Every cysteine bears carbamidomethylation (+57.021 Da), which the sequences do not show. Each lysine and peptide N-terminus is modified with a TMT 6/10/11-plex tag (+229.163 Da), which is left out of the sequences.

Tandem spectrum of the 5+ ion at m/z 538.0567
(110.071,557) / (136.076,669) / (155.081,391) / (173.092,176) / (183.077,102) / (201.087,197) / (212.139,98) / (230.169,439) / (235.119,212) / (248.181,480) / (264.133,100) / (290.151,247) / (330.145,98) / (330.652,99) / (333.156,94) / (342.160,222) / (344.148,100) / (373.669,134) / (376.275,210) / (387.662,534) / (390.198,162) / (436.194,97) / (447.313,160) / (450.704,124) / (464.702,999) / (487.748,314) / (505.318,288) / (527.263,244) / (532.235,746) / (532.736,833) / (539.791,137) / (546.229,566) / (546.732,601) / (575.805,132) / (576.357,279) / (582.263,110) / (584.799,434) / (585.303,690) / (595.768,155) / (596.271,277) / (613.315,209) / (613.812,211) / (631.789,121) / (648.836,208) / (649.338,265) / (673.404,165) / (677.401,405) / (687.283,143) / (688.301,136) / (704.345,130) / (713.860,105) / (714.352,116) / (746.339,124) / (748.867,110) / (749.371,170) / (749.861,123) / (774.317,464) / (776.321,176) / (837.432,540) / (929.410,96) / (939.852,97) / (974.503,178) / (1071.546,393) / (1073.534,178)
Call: CHCSPGYVAEAGPPHCTAKE
Reliability: 99%
Mods: only the fixed ones; Elemental formula: C108[13C]8H178N30[15N]2O35S3; Calculated mass: 2685.2504 Da; Error: -1.2 ppm; Share of listed intensity explained: 64%; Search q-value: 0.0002; Protein: Latent-transforming growth factor beta-binding protein 2 (LTBP2, Q14767); Precursor neutral mass: 2685.247 Da
Matched peaks:
110.071 Imm-H
136.076 Imm-Y
155.081 PG internal
173.092 TA internal
183.077 AE-H2O internal
201.087 AE internal
230.169 cleaved tag
235.119 PH internal
264.133 b2 2+
344.148 b3 2+
387.662 b4 2+
390.198 b1
436.194 b5 2+
464.702 b6 2+
487.748 y6 2+
505.318 y2
527.263 b2
546.229 b7 2+
546.732 b7 2+ 13C
575.805 y8-H2O 2+
576.357 y3
584.799 y8 2+
595.768 b8 2+
613.315 y9 2+
613.812 y9 2+ 13C
648.836 y10 2+
649.338 y10 2+ 13C
677.401 y4
687.283 b3
704.345 y11-H2O 2+
748.867 y12 2+
749.371 y12 2+ 13C
774.317 b4
837.432 y5
974.503 y6
1071.546 y7

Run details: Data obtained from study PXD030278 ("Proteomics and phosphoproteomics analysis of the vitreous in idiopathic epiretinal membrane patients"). The sample analysed here came from Homo sapiens. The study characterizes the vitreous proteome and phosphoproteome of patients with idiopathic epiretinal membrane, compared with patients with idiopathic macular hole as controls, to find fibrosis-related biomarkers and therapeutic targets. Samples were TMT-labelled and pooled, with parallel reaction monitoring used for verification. The protease here was trypsin. Data were collected with HCD fragmentation on Orbitrap Exploris 480.